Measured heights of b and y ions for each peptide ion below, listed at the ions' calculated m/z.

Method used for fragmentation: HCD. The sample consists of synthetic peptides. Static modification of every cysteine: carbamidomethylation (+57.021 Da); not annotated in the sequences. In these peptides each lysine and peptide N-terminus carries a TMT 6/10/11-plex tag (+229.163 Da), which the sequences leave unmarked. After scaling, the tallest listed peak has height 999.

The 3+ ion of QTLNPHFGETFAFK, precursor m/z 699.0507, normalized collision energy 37
120.0811,60 [imm F]
358.2288,80 [b1]
376.2757,320 [y1]
459.2765,170 [b2]
460.7612,220 [b6²⁺]
523.3442,230 [y2]
534.2954,40 [b7²⁺]
562.8062,70 [b8²⁺]
572.3605,200 [b3]
588.3185,10 [y8²⁺]
594.3813,230 [y3]
627.3275,60 [b9²⁺]
656.8480,20 [y9²⁺]
677.8513,30 [b10²⁺]
686.4034,999 [b4]
705.3744,20 [y10²⁺]
741.4497,140 [y4]
783.4562,40 [b5]
842.4974,130 [y5]
920.5151,50 [b6]
971.5400,70 [y6]
1028.5614,270 [y7]
1175.6299,160 [y8]
1312.6887,20 [y9]
1409.7415,10 [y10]

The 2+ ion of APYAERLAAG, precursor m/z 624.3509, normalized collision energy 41
147.0764,100 [y2]
218.1135,30 [y3]
301.2073,999 [b1]
398.2601,80 [b2]
459.2558,270 [b6²⁺]
474.2509,20 [y9²⁺]
487.2987,320 [y5]
515.7978,50 [b7²⁺]
551.3163,80 [b8²⁺]
561.3234,470 [b3]
586.8349,40 [b9²⁺]
616.3413,70 [y6]
632.3605,589 [b4]
687.3784,140 [y7]
761.4031,240 [b5]
850.4418,170 [y8]
947.4945,959 [y9]

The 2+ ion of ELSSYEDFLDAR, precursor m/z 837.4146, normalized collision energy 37
175.1190,180 [y1]
246.1561,999 [y2]
359.2128,280 [b1]
361.1830,40 [y3]
472.2969,130 [b2]
474.2671,10 [y4]
559.3289,100 [b3]
621.3355,270 [y5]
646.3609,110 [b4]
736.3624,50 [y6]
809.4243,90 [b5]
865.4050,20 [y7]
938.4669,70 [b6]
1028.4684,20 [y8]
1053.4938,320 [b7]
1115.5004,30 [y9]
1200.5623,70 [b8]
1202.5323,60 [y10]
1313.6462,20 [b9]
1315.6165,70 [y11]
1428.6732,110 [b10]

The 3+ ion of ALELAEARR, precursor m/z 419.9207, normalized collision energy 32
166.1137,10 [y2²⁺]
175.1190,360 [y1]
201.6322,649 [y3²⁺]
266.1535,50 [y4²⁺]
301.2073,150 [b1]
301.6721,80 [y5²⁺]
331.2201,20 [y2]
358.2141,420 [y6²⁺]
402.2572,90 [y3]
414.2914,340 [b2]
422.7354,40 [y7²⁺]
479.2774,100 [y8²⁺]
531.2997,100 [y4]
542.3217,220 [b8²⁺]
543.3340,999 [b3]
602.3369,110 [y5]
656.4180,330 [b4]
715.4210,30 [y6]
727.4551,170 [b5]
844.4636,20 [y7]
856.4977,140 [b6]
927.5349,20 [b7]

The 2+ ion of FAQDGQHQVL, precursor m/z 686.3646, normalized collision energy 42
132.1019,90 [y1]
231.1703,40 [y2]
377.2386,350 [b1]
448.2757,390 [b2]
496.2878,30 [y4]
498.2489,70 [y9²⁺]
507.2538,280 [b7²⁺]
571.2830,120 [b8²⁺]
576.3343,310 [b3]
691.3613,709 [b4]
748.3827,450 [b5]
876.4413,999 [b6]
1013.5002,50 [b7]

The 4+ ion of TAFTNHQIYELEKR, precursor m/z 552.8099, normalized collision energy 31
175.1190,200 [y1]
266.6920,400 [y2²⁺]
387.7554,300 [y4²⁺]
402.2550,100 [b2]
451.2401,300 [b6²⁺]
482.2752,500 [y9³⁺]
515.2694,400 [b7²⁺]
533.8083,400 [y6²⁺]
571.8114,100 [b8²⁺]
590.3504,999 [y7²⁺]
650.3711,200 [b4]
654.3797,999 [y8²⁺]
717.8644,100 [b10²⁺]
722.9091,200 [y9²⁺]
764.4140,599 [b5]